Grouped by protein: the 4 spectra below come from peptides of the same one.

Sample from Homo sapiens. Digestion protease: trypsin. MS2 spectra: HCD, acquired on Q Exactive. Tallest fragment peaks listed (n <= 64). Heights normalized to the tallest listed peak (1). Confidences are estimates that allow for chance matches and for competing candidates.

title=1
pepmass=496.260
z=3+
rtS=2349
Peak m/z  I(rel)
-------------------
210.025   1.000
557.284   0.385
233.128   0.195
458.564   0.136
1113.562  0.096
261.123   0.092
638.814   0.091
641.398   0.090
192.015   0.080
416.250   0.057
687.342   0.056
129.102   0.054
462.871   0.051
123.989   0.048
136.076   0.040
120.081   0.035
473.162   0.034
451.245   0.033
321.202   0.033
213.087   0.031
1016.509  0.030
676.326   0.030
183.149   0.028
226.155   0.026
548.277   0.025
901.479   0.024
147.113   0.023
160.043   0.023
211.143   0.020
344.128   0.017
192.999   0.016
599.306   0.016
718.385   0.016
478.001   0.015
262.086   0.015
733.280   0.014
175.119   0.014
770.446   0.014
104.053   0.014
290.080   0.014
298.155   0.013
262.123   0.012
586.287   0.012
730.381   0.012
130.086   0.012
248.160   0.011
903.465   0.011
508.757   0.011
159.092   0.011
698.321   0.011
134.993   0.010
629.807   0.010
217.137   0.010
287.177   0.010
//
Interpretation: IPYPDMEPKPATK 99%
Annotated peaks: imm. M (104.053), y1-H2O (129.102), y1-NH3 (130.086), imm. Y (136.076), y1 (147.113), a2 (183.149), b2 (211.143), y2 (248.160), y6²⁺ (321.202), internal PDM (344.128), y4 (416.250), y8²⁺ (451.245), y12³⁺ (458.564), y9²⁺ (508.757), y10-H2O²⁺ (548.277), y10²⁺ (557.284), b5 (586.287), y11-H2O²⁺ (629.807), y11²⁺ (638.814), y6 (641.398), y12²⁺ (687.342), internal PDMEPK (698.321), y7 (770.446), y8 (901.479), y9 (1016.509), y10 (1113.562)

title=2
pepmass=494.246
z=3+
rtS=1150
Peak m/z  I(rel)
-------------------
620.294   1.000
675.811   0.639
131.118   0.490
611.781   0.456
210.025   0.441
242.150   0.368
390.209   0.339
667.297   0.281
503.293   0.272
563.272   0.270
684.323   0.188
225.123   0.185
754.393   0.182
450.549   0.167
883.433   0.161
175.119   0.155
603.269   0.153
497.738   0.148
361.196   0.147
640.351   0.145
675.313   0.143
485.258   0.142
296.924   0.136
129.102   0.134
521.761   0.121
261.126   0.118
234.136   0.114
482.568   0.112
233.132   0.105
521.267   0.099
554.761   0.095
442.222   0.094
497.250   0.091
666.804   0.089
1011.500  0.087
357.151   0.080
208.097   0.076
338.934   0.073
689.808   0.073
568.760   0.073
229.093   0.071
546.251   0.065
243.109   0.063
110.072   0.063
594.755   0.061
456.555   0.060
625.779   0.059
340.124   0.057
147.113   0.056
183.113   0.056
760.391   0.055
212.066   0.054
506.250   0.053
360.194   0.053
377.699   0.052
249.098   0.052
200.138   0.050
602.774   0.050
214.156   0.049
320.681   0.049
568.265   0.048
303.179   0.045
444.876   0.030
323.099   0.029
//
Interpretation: LQNNQENHLSQR 99%
Annotated peaks: imm. H (110.072), y1 (175.119), a2 (214.156), b2-NH3 (225.123), internal NN (229.093), b2 (242.150), internal QN (243.109), y2 (303.179), y5²⁺ (320.681), internal QNN (357.151), y6²⁺ (377.699), y3 (390.209), y7²⁺ (442.222), y8-H2O²⁺ (497.250), y8-NH3²⁺ (497.738), y4 (503.293), y8²⁺ (506.250), y9-NH3²⁺ (554.761), y9²⁺ (563.272), y10-NH3²⁺ (611.781), y10²⁺ (620.294), y5 (640.351), y11-H2O²⁺ (675.313), y11-NH3²⁺ (675.811), y11²⁺ (684.323), y6 (754.393), y7 (883.433), y8 (1011.500)

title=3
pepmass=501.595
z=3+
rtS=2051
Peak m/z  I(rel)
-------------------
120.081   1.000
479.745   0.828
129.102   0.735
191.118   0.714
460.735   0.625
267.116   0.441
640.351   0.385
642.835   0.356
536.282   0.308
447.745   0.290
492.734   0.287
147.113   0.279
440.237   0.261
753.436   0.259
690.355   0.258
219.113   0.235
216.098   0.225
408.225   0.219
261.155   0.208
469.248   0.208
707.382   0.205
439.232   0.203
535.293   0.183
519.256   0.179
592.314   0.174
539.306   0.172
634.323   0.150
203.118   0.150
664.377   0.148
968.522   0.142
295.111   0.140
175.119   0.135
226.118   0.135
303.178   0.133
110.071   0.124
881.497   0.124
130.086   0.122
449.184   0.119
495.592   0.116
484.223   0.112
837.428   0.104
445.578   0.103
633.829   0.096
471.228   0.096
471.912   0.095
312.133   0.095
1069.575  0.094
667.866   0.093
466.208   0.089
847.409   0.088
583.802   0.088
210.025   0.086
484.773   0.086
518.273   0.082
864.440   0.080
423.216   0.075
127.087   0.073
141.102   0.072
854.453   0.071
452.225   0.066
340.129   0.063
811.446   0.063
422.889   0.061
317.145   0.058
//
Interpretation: AFTNTSQLTVHQR 99%
Annotated peaks: imm. H (110.071), imm. F (120.081), y1 (175.119), a2 (191.118), b2 (219.113), y2 (303.178), internal TNT (317.145), y3 (440.237), y8²⁺ (484.773), prec-H2O³⁺ (495.592), y9²⁺ (535.293), y4 (539.306), y10-NH3²⁺ (583.802), y10²⁺ (592.314), y11-H2O²⁺ (633.829), y11-NH3²⁺ (634.323), y5 (640.351), y11²⁺ (642.835), y6 (753.436), y7 (881.497), y8 (968.522), y9 (1069.575)

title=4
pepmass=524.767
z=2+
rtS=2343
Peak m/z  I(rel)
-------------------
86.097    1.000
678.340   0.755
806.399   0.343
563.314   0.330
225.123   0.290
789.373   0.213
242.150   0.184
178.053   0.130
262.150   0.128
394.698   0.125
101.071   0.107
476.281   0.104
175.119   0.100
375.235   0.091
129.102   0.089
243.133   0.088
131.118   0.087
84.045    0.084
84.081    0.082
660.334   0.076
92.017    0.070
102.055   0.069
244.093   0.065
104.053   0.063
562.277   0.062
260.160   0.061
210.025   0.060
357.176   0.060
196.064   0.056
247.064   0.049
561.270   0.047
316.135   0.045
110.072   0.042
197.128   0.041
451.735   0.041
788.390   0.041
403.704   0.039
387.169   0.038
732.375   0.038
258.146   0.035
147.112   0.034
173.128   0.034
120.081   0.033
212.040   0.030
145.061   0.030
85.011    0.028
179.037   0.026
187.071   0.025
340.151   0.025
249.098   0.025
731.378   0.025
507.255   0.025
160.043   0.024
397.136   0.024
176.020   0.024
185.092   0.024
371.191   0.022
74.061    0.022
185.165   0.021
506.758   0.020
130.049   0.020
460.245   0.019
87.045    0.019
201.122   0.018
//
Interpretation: [Acetyl]-SLQDSTLSR 99%
Annotated peaks: imm. T (74.061), imm. Q-NH3 (84.045), imm. L/I (86.097), imm. Q (101.071), a1 (102.055), b1 (130.049), internal LS-CO (173.128), y1 (175.119), internal LS (201.122), b2-H2O (225.123), internal LQ (242.150), b2 (243.133), internal QD (244.093), y2 (262.150), internal LQD (357.176), b3 (371.191), y3 (375.235), y7-H2O²⁺ (394.698), y7²⁺ (403.704), y8-NH3²⁺ (451.735), y8²⁺ (460.245), y4 (476.281), y5 (563.314), y6-H2O (660.334), y6 (678.340), y7-H2O (788.390), y7-NH3 (789.373), y7 (806.399)

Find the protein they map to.
Zinc finger protein 624 (ZNF624, Q9P2J8).

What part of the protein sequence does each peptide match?
SLQDSTLSR (2-10), IPYPDMEPKPATK (122-134), LQNNQENHLSQR (178-189), AFTNTSQLTVHQR (676-688).

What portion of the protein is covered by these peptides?
5%, that is 47 of 865 residues.